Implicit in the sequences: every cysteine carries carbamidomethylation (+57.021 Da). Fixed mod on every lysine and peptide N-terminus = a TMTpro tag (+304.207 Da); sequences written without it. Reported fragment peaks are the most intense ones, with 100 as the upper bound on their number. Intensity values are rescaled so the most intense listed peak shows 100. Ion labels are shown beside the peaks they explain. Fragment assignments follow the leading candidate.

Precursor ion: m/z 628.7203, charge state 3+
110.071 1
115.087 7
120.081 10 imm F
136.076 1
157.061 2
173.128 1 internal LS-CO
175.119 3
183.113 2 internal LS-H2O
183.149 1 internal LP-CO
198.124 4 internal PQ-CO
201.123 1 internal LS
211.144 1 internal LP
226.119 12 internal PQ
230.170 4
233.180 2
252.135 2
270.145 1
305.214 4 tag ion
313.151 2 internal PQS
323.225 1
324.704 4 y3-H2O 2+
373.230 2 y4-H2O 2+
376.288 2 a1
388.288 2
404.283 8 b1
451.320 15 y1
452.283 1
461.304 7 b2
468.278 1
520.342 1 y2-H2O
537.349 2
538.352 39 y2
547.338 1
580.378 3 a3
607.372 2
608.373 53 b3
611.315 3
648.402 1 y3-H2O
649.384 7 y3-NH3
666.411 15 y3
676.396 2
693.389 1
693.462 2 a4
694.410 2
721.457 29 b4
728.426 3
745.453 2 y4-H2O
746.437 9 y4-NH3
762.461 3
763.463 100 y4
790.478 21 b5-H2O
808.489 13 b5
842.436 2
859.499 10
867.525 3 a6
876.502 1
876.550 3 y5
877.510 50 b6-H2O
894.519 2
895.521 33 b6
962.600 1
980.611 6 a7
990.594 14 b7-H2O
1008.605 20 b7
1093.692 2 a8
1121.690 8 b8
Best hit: VGFLSSLLPQSK (confidence 99%)
Mods: only the fixed ones
Calculated mass: 1883.1377 Da
Mass error: +0.7 ppm
Share of listed intensity explained: 89%

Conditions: The analysed material came from Rattus norvegicus. Conditions of this sample: material: hippocampus; time: young adult (8 weeks old at start); tmt mix: ethanol gavage and water gavage rats; fraction: 7. Digestion protease: trypsin. Data acquired on Q Exactive HF.